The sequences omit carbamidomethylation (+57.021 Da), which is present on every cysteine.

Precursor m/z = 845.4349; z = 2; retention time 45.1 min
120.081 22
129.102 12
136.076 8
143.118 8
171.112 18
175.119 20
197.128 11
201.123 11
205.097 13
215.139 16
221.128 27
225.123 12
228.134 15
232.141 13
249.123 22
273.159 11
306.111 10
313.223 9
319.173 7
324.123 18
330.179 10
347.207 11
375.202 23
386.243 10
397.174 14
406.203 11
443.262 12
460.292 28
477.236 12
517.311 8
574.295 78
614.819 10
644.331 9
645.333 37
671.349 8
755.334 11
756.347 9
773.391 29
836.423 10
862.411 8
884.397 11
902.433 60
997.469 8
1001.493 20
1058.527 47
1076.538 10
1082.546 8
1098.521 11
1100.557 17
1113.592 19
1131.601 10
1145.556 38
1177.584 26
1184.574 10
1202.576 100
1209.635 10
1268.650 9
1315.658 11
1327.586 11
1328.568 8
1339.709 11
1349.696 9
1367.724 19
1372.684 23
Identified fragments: 175.119 [y1], 319.173 [y3], 406.203 [y4], 574.295 [y6], 645.333 [y7], 773.391 [y8], 902.433 [y9], 1001.493 [y10], 1058.527 [y11], 1145.556 [y12], 1202.576 [y13], 1315.658 [y14], 1372.684 [y15], 205.097 [b2], 375.202 [b4], 1184.574 [y13-H2O], 671.349 [b8-H2O], 347.207 [a4], 836.423 [p-H2O++], 143.118 [int(GL-CO)], 171.112 [int(GL)], 228.134 [int(GLG)], 120.081 [imm F]
Putative peptide: FGLGLGSGVEQAPASGSR
How sure: 0.99
Molecular formula: C72H116N22O25 | Calculated mass: 1688.8482 Da | Precursor mass error: +4.2 ppm | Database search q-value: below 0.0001 | Species: Frankia alni | Stretches of unproven order: F1-G2, P13-A14, G16-S17

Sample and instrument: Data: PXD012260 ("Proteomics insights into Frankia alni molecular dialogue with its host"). Species of origin: Frankia alni ACN14a. Conditions of this sample: strain: ACN14a. Digestion protease: trypsin. Spectra were acquired on Q Exactive.